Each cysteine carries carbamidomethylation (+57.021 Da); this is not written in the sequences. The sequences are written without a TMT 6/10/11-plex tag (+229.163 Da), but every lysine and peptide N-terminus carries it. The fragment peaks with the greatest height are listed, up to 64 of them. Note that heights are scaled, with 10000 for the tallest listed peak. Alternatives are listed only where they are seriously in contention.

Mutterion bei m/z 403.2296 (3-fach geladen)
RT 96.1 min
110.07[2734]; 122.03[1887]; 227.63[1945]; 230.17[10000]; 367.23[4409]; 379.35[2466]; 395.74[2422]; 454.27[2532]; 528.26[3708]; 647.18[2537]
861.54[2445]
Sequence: HSLLEHSR, 0.90
Modified residues: only the fixed ones
Theoretical neutral mass: 1206.6672 Da
Explained intensity: 41%
Bonds covered: 3 of 7
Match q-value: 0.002
Protein: Myb-binding protein 1A (Mybbp1a, Q7TPV4)
Fragment ions: 528.26 is y4; 367.23 is b1; 454.27 is b2; 227.63 is b2++; 110.07 is Imm-H

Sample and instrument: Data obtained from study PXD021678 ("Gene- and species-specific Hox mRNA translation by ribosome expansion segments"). In terms of species, the sample is from Mus musculus. Sample conditions: strain: FVB; material: embryo lysate; time: embryonic day 11.5; extract: 4xS1m aptamer RNA pulldown, RNase A eluate. Proteolytic enzyme: trypsin. Fragmentation by HCD; spectra measured on LTQ Orbitrap Elite. MS2 resolution: low (0.5 m/z tolerance).